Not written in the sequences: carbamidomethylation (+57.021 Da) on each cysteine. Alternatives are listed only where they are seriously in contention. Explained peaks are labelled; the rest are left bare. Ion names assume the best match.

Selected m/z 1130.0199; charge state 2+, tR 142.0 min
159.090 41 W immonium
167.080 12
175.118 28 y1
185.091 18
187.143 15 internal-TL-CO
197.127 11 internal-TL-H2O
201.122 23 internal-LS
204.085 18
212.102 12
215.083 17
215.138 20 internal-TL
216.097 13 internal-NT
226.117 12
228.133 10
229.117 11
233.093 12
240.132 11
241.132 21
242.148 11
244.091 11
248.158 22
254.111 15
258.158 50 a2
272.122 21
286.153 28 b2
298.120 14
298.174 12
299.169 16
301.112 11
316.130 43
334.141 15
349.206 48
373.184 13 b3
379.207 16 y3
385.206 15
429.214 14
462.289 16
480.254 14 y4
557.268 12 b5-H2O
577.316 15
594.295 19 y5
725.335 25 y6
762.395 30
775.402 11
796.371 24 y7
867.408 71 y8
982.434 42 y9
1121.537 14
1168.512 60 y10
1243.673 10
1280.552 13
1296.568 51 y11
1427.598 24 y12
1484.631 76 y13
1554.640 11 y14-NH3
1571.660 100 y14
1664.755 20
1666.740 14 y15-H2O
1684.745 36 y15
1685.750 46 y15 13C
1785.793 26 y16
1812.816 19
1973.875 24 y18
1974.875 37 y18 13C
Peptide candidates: {"WVSTTLSGMQWDAAMNTGFR": "secure"}
Mods: none | Calculated mass: 2258.0249 Da | Mass error: +0.2 ppm | Cleavages seen: 17 of 19 | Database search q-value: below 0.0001 | From protein: Heme binding protein 2 (HEBP2, A0A671XDL5) | Taxon: Sparus aurata | Order not fixed by the main ion series: W1-V2, G18-F19

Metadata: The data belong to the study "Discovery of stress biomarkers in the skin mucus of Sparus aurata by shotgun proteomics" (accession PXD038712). The sample was obtained from Sparus aurata. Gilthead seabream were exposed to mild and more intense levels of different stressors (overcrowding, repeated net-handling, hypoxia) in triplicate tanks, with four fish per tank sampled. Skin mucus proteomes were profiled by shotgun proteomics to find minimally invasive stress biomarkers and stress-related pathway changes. Proteins were subjected to digestion with trypsin. Mass spectrometer: Q Exactive.